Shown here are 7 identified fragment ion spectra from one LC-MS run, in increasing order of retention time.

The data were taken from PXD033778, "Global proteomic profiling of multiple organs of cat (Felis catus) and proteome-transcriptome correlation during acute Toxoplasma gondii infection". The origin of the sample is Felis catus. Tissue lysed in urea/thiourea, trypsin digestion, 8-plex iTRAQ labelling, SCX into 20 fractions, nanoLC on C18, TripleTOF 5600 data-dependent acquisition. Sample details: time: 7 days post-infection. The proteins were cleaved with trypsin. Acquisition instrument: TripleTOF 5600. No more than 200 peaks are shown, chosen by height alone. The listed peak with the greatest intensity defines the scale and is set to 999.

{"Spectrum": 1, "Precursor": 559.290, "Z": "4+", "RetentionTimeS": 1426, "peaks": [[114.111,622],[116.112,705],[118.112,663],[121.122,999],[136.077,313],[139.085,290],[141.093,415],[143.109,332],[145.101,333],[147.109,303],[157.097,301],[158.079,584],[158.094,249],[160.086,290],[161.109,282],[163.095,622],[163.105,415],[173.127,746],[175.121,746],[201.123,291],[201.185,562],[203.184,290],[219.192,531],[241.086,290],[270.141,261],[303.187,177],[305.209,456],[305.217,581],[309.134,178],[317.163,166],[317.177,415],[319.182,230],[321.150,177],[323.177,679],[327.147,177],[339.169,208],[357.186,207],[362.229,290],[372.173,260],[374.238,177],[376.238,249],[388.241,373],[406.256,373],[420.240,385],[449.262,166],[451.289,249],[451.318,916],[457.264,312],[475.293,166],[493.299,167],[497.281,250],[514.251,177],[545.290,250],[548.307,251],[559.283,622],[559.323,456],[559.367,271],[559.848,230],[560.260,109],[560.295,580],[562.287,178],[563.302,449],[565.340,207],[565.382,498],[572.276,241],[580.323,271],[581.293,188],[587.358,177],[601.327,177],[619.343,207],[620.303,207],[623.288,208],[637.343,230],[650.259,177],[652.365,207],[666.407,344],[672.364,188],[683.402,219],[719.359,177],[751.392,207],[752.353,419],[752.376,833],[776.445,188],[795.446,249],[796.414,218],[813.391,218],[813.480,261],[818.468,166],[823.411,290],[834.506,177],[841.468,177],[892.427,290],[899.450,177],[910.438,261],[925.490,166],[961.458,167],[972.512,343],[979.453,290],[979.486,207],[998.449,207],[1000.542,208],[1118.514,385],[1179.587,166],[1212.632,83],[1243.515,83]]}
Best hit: (+304.21)-TSSGDASSLSIEETNK(+304.21)
How sure: confident
Alternatives: none close
Assignments:
ion	m/z
reporter ion	114.111
reporter ion	116.112
reporter ion	118.112
reporter ion	121.122
whole tag	305.209
b1	406.256
y1	451.318
b2	493.299
b3	580.323
y8²⁺	619.343
b4	637.343
y3	666.407
b5	752.376
y4	795.446
b6	823.411
b7-H2O	892.427
b7	910.438
b8-H2O	979.453
b10-H2O	1179.587

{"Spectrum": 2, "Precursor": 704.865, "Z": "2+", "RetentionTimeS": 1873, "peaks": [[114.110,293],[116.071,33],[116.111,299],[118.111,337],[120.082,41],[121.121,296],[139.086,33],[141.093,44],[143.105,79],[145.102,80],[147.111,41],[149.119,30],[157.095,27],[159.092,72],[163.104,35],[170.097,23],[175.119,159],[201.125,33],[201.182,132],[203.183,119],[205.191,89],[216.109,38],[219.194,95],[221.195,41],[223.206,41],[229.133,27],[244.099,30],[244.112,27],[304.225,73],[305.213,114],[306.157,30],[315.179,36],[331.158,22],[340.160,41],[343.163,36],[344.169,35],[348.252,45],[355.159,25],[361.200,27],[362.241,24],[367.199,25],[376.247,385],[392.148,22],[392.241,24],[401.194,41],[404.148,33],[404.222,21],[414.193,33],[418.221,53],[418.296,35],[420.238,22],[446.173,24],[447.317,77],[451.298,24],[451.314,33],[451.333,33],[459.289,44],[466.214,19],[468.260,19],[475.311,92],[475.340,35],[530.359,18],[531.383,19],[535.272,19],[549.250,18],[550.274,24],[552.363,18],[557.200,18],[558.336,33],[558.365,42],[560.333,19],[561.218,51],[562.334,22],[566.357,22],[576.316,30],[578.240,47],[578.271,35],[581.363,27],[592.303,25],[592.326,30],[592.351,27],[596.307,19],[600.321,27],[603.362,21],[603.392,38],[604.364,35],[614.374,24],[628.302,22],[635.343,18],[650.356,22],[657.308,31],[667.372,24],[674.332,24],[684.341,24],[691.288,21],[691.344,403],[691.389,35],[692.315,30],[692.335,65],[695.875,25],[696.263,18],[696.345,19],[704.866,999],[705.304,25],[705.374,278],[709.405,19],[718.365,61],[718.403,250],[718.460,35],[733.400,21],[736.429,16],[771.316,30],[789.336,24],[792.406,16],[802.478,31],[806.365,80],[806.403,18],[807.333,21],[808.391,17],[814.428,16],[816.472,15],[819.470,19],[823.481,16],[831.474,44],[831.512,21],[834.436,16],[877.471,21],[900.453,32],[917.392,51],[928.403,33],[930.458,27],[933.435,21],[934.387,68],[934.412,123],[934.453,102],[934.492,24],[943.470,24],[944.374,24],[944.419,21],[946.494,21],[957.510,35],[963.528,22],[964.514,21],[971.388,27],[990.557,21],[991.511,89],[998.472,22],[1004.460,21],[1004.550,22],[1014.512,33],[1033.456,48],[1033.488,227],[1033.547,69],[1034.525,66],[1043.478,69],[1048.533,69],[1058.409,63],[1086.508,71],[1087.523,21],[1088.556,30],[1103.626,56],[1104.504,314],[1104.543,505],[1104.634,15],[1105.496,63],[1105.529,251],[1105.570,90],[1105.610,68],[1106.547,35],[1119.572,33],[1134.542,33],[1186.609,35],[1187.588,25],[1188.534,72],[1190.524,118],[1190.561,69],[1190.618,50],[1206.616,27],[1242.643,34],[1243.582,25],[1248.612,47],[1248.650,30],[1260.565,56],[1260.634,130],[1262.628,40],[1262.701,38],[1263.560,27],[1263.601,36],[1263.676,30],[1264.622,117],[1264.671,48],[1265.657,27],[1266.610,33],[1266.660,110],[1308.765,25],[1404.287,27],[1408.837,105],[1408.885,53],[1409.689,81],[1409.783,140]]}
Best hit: (+304.21)-AVQDLC(+57.02)GWR
How sure: confident
Alternatives: none close
Assignments:
ion	m/z
reporter ion	114.110
reporter ion	116.111
reporter ion	118.111
reporter ion	121.121
imm. W	159.092
y1	175.119
whole tag	305.213
a1	348.252
y2	361.200
b1	376.247
y3-NH3	401.194
y3	418.221
a2	447.317
b2	475.311
y4-NH3	561.218
y4	578.240
b3	603.362
y5	691.344
precursor-NH3²⁺	696.345
precursor²⁺	704.866
precursor²⁺ isotope	705.374
b4	718.403
y6-NH3	789.336
y6	806.365
b5	831.474
y7-NH3	917.392
y7	934.412
b6	991.511
y8	1033.488
b7	1048.533

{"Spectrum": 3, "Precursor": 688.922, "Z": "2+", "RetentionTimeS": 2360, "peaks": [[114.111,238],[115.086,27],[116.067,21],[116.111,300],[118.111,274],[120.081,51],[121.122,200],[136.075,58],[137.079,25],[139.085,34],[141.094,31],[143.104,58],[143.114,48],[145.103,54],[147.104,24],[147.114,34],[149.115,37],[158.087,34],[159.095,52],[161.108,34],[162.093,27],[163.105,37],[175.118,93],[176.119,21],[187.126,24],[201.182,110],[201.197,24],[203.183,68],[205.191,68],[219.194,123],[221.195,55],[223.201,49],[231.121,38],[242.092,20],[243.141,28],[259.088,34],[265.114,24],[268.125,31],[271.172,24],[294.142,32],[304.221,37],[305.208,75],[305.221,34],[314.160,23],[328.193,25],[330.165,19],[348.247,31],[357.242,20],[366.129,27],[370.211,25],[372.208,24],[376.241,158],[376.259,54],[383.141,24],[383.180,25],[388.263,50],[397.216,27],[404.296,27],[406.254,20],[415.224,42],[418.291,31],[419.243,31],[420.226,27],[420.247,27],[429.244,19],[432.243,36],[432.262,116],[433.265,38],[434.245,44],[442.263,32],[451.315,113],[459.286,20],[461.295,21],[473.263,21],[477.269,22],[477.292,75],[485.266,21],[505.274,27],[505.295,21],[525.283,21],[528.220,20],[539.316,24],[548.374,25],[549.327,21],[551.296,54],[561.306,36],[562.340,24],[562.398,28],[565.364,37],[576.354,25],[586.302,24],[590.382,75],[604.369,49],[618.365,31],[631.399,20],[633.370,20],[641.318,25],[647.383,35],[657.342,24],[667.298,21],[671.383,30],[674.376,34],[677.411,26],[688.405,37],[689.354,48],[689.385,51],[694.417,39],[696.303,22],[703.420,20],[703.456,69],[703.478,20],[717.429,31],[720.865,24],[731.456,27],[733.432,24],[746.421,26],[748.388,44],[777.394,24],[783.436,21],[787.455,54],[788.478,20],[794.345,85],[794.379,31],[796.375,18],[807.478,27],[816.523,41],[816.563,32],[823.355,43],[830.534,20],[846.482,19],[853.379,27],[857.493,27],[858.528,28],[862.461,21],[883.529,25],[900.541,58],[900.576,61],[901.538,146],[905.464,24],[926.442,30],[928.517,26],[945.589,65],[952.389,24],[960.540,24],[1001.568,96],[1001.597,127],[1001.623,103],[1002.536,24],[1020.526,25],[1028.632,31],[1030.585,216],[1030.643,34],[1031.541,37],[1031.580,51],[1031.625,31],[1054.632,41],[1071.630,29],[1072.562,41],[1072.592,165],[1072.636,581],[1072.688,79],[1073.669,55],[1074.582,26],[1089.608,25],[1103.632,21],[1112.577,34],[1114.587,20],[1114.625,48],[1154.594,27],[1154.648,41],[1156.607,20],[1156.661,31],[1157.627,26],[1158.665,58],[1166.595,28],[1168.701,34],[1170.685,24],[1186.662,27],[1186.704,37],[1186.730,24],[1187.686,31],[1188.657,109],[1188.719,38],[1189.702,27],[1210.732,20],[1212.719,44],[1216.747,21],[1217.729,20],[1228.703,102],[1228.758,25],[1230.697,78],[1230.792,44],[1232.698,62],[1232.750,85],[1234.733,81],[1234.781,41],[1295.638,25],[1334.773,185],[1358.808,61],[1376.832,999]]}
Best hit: (+304.21)-ATLLLESGIR
How sure: probable
Alternatives: none close
Assignments:
ion	m/z
reporter ion	114.111
reporter ion	116.111
reporter ion	118.111
reporter ion	121.122
y1	175.118
y1 isotope	176.119
y2-NH3	271.172
y3-NH3	328.193
a1	348.247
b1	376.241
y4-NH3	415.224
y4	432.262
y4 isotope	433.265
y8-NH3²⁺	442.263
b2-H2O	459.286
b2	477.292
y5	561.306
b3	590.382
y6-NH3	657.342
y6	674.376
b4	703.456
y7	787.455
b5	816.563
y8-NH3	883.529
y8	900.541
b6	945.589
y9	1001.597
b8-H2O	1071.630
precursor	1376.832

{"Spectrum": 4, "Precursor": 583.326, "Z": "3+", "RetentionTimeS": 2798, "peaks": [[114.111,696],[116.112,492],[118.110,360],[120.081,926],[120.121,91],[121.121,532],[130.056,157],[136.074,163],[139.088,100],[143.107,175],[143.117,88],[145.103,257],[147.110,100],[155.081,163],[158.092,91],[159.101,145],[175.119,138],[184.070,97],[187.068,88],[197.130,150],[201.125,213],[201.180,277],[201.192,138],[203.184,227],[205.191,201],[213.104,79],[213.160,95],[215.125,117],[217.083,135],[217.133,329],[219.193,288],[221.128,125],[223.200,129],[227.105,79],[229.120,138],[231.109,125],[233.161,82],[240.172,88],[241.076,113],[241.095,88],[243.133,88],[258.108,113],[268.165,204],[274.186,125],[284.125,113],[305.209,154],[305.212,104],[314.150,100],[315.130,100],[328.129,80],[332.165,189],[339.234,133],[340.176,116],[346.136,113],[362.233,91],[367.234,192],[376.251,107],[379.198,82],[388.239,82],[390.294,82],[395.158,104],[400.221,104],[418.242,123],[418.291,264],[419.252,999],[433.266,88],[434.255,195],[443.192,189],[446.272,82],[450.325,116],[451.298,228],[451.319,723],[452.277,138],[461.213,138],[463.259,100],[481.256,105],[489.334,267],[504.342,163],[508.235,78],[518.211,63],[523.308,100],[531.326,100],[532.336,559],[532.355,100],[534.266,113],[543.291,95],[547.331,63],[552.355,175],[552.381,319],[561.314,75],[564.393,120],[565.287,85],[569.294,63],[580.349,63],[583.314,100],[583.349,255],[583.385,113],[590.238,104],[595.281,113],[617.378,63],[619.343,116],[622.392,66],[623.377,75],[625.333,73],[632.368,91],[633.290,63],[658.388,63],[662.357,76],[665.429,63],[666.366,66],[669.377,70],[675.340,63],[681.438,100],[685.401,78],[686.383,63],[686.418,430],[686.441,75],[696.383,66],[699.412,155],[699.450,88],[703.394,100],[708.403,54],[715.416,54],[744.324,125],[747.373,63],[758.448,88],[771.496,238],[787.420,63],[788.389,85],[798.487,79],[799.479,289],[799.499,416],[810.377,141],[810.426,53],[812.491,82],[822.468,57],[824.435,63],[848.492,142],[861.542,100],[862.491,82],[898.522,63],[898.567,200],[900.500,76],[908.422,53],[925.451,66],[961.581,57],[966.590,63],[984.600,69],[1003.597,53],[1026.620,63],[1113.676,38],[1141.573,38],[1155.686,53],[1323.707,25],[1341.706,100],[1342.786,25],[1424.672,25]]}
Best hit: (+304.21)-LGFPEIIMPGDVR
How sure: probable
Alternatives: none close
Assignments:
ion	m/z
reporter ion	114.111
reporter ion	116.112
reporter ion	118.110
reporter ion	120.121
reporter ion	121.121
y1-NH3	158.092
y1	175.119
y2	274.186
whole tag	305.212
a1	390.294
b1	418.291
y5	543.291
b3	622.392
y7	787.420
b5	848.492
y8	900.500
b6	961.581

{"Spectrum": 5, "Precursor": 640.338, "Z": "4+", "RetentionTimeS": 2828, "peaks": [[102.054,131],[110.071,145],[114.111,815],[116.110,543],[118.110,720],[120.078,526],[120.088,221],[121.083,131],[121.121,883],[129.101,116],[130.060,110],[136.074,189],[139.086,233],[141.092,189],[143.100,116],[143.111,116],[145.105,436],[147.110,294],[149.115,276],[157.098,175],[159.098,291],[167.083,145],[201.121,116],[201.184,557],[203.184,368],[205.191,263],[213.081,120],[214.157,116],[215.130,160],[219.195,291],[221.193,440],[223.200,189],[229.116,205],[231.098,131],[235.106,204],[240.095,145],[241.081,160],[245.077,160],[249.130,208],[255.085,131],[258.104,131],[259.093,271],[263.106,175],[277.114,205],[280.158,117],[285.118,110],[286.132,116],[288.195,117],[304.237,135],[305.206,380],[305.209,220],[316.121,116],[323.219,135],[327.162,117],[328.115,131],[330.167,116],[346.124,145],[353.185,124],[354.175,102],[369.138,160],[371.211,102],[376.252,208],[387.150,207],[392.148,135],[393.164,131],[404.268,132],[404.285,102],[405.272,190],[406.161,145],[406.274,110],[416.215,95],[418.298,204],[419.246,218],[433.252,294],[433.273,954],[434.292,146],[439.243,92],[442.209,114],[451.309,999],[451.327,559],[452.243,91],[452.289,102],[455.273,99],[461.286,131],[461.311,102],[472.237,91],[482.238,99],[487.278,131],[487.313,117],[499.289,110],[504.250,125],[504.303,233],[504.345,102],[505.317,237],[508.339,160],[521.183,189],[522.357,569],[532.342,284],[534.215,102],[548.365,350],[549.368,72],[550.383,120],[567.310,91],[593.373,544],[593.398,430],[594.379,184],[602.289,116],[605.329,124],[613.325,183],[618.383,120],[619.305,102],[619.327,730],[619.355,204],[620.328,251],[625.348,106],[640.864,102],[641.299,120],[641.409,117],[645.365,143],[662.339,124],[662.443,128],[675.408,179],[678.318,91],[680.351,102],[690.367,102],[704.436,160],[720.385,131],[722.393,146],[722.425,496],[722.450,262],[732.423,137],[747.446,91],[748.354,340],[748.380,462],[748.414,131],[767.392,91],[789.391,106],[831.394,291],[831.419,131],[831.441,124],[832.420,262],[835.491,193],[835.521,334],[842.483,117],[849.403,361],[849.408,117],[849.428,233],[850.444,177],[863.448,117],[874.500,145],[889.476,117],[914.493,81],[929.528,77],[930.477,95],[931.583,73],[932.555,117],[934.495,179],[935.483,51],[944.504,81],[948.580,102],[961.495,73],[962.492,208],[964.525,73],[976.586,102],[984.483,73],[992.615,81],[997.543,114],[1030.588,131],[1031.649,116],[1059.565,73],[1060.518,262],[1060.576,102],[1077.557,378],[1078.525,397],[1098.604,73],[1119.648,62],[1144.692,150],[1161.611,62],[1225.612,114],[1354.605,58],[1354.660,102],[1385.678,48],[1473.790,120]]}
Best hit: (+304.21)-QADETLDFEEQILEAAK(+304.21)
How sure: confident
Alternatives: none close
Assignments:
ion	m/z
imm. E	102.054
reporter ion	114.111
reporter ion	116.110
reporter ion	118.110
reporter ion	121.121
int. DET-H2O	328.115
int. TLD	330.167
int. DET	346.124
int. EEQ	387.150
int. DFE	392.148
a1	405.272
int. FEE	406.161
a1 isotope	406.274
b1	433.273
y1-NH3	434.292
y1	451.327
b2-NH3	487.278
b2	504.303
y2-H2O	504.345
y2	522.357
y3	593.398
b3	619.327
b3 isotope	620.328
y4-H2O	704.436
a4	720.385
y4	722.425
b4	748.380
b5-H2O	831.419
y5	835.521
b5	849.428
y6-NH3	931.583
b6-H2O	944.504
y14-H2O²⁺	961.495
b6	962.492
b7-NH3	1060.518
b7	1077.557

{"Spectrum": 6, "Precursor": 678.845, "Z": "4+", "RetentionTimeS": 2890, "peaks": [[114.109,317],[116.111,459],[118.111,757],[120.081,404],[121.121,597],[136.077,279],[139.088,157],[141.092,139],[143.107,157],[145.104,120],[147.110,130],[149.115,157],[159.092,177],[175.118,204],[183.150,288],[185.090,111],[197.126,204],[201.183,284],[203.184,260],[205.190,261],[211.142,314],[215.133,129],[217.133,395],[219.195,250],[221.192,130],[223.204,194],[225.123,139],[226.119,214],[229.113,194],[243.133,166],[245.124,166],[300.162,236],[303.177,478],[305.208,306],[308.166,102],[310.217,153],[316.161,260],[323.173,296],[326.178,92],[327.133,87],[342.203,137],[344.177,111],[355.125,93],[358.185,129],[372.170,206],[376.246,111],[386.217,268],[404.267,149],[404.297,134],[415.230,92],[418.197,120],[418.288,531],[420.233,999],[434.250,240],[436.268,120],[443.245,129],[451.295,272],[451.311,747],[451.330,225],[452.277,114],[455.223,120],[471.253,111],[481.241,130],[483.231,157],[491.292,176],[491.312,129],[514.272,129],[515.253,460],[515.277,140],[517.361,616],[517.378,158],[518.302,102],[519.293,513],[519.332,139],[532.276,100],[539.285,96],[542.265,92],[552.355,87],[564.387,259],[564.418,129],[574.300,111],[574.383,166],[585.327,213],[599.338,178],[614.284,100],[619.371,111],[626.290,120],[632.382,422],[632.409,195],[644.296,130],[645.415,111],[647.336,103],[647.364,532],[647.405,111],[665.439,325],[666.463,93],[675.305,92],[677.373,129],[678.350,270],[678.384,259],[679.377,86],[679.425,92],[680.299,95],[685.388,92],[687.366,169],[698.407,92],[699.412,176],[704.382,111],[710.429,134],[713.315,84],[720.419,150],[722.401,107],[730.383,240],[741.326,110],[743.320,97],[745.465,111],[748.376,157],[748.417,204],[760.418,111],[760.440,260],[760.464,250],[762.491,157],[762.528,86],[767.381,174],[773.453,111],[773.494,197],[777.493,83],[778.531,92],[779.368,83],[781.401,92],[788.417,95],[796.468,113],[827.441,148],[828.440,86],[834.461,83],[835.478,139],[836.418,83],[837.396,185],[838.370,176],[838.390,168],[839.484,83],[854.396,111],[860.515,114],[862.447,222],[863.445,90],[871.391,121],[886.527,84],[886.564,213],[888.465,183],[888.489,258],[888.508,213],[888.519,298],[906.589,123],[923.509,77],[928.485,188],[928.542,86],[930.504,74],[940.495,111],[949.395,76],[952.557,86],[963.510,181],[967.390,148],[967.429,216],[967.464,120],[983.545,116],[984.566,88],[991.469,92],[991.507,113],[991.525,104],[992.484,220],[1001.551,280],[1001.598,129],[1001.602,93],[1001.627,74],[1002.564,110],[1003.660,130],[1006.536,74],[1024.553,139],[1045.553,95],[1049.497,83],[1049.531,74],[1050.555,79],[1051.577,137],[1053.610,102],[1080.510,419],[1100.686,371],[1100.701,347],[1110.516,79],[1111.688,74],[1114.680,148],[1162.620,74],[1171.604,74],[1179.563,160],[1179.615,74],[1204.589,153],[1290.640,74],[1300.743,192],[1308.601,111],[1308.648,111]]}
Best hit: (+304.21)-DVQTPFAVELEVLEGHEPDAGR
How sure: confident
Alternatives: none close
Assignments:
ion	m/z
reporter ion	114.109
reporter ion	116.111
reporter ion	118.111
reporter ion	121.121
y1	175.118
y3	303.177
y4	418.197
b1	420.233
a2	491.312
y5	515.253
a3	619.371
y6-H2O	626.290
y6	644.296
b3	647.364
a4	720.419
b4	748.417
b5-H2O	827.441
b5-H2O isotope	828.440
y8	838.370
y9-H2O	949.395
y9	967.429
b7-H2O	1045.553
y10	1080.510
b8	1162.620
y11	1179.563
y12	1308.601

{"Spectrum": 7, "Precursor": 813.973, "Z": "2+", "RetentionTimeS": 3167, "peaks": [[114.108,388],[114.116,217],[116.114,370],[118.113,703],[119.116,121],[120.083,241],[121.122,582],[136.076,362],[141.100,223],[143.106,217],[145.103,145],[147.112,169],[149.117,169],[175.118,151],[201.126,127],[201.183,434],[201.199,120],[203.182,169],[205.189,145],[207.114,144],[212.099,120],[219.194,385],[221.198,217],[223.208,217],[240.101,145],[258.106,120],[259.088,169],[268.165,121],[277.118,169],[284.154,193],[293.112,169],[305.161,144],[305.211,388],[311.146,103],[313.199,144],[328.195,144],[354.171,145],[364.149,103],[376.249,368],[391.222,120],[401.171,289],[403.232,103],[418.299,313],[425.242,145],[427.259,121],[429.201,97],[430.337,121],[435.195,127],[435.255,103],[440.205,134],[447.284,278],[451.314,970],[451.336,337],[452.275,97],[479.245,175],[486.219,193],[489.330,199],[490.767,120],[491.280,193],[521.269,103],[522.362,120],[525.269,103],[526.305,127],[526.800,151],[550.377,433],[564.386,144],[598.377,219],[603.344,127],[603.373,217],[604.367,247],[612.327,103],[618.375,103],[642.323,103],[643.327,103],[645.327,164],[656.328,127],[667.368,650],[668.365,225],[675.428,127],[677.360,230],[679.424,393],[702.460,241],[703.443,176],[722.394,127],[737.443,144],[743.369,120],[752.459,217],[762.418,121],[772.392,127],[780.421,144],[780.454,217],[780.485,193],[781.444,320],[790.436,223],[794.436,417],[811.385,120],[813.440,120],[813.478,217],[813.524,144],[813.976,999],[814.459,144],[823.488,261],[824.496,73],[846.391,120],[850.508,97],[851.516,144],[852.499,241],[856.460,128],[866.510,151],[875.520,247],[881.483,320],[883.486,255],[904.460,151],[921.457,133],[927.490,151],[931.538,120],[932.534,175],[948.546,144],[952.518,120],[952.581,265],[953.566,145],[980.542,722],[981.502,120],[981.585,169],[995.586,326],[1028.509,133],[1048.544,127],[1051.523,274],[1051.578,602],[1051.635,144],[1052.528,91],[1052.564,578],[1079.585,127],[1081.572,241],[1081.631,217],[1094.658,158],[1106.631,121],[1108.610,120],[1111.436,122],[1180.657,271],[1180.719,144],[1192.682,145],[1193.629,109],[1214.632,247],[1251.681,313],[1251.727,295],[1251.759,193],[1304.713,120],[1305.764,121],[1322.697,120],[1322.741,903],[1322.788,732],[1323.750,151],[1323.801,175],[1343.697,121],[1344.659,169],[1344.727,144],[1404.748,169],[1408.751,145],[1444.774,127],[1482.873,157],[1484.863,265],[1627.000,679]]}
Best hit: (+304.21)-AAVESLGFILFR
How sure: probable
Alternatives: none close
Assignments:
ion	m/z
reporter ion	114.108
reporter ion	114.116
reporter ion	116.114
reporter ion	118.113
reporter ion	119.116
reporter ion	121.122
y1	175.118
y2-NH3	305.161
whole tag	305.211
b1	376.249
b2	447.284
y6	752.459
b5	762.418
precursor²⁺	813.976
b6	875.520
b7	932.534
b8	1079.585
y10	1180.657
b9	1192.682
y11	1251.727
b10	1305.764